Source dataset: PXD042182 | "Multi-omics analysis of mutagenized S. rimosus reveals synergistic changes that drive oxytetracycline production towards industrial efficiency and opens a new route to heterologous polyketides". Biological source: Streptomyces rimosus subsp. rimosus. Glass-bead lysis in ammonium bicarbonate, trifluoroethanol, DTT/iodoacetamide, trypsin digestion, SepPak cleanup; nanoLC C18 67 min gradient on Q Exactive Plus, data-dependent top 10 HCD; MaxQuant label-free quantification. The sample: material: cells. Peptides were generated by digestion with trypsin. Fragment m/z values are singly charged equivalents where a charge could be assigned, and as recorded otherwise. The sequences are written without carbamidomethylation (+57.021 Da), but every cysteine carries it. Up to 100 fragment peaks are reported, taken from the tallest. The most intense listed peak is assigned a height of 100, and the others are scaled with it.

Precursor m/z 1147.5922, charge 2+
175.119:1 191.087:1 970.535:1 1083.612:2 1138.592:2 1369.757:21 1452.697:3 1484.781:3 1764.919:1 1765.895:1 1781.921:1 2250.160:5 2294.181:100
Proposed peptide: TNPSIPAEN[Deamidated]SVGRPTPITNATR (prob. 60%)
Precursor neutral mass: 2293.170 Da
Peak annotations: 175.119 is y_1+; 970.535 is y_9+; 1138.592 is prec-H2O++; 1369.757 is y_13+; 1484.781 is y_14+; 1781.921 is y_17+; 2294.181 is prec+